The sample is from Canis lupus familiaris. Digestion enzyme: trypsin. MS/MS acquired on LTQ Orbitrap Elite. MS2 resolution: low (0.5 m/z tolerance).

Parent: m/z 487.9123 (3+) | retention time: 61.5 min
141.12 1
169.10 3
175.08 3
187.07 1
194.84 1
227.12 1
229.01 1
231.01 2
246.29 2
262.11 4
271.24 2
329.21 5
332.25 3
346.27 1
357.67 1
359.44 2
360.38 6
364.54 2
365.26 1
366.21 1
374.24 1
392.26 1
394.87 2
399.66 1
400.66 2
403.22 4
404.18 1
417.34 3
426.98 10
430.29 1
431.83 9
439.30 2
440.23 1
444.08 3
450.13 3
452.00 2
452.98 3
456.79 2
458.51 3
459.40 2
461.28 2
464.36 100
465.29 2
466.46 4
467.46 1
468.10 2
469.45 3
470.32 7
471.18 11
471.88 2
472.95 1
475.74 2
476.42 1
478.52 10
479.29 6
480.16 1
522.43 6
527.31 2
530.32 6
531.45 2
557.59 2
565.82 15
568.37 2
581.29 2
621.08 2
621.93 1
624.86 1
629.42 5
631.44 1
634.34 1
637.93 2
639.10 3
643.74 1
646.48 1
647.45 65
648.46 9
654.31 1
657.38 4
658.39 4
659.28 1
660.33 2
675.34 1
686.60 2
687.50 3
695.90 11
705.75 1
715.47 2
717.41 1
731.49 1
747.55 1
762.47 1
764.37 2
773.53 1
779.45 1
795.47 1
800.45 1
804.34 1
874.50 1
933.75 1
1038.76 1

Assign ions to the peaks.
175.08 is y1 +R, 417.34 is y3 +QN, 530.32 is y4 +L, 658.39 is y5 +Q, 471.88 is y7^2 +HF, 522.43 is y8^2 +T, 565.82 is y9^2 +S, 647.45 is y10^2 +Y, 431.83 is y10^3, 695.90 is y11^2 +P, 464.36 is y11^3, 169.10 is b2 +AP, 332.25 is b3 +Y, 657.38 is b6 +STH, 329.21 is b6^2, 531.45 is y4+i, 659.28 is y5+i

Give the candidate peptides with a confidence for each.
APYSTHFQLQNR [99%]

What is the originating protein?
G protein-coupled receptor class C group 5 member A (GPRC5A, A0A8C0RLU4), residues 318 to 329.

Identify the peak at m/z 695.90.
m/z 695.90 corresponds to y11^2, i.e. the last 11 residues (PYSTHFQLQNR), charge 2+.

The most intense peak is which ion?
What appears at m/z 464.36 is y11^3, namely the last 11 residues (PYSTHFQLQNR), charge 3+.